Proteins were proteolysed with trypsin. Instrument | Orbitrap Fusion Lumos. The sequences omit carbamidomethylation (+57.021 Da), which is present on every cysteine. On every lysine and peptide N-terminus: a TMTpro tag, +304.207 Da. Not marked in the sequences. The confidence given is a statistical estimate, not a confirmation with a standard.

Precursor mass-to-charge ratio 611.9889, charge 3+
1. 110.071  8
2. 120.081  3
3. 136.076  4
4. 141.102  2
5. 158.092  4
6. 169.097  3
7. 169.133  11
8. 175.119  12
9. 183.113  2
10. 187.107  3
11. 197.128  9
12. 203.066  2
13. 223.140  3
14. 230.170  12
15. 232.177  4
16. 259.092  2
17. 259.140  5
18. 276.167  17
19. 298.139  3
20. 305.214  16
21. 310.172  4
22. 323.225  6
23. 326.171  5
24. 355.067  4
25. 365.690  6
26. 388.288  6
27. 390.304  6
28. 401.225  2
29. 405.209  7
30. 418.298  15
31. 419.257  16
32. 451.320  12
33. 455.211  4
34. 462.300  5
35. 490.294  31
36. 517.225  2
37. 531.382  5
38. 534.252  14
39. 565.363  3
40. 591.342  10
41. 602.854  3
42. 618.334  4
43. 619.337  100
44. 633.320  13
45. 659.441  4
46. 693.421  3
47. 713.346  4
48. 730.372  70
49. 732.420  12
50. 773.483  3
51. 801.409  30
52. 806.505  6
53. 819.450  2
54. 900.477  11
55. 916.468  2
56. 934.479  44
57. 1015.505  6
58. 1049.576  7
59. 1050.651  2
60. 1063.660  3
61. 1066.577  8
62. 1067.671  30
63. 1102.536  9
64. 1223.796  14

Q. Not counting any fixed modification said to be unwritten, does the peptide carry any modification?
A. None.

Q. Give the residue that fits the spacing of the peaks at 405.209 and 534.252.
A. Gap of 129.043 observed, consistent with residue mass 129.043 for glutamate (E).

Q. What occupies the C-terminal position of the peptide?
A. Arginine (R)

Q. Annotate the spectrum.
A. int. AP-CO = 141.102, y1-NH3+ = 158.092, int. AP = 169.097, int. PV-CO = 169.133, y1+ = 175.119, int. PV = 197.128, int. SD = 203.066, int. EE = 259.092, y2-NH3+ = 259.140, y2+ = 276.167, tag ion = 305.214, int. PVE = 326.171, y6++ = 365.690, y3+ = 405.209, b1+ = 419.257, int. PVEE = 455.211, a2+ = 462.300, b2+ = 490.294, y4-NH3+ = 517.225, y4+ = 534.252, a3+ = 591.342, b3+ = 619.337, y5+ = 633.320, y6-NH3+ = 713.346, y6+ = 730.372, b4+ = 732.420, y7+ = 801.409, b5+ = 819.450, y8+ = 900.477, b6-H2O+ = 916.468, b6+ = 934.479, y9+ = 1015.505, y10+ = 1102.536

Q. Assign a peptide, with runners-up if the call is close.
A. NAEISDVAPVEETR
Estimated probability: 0.99
Other candidates: none in contention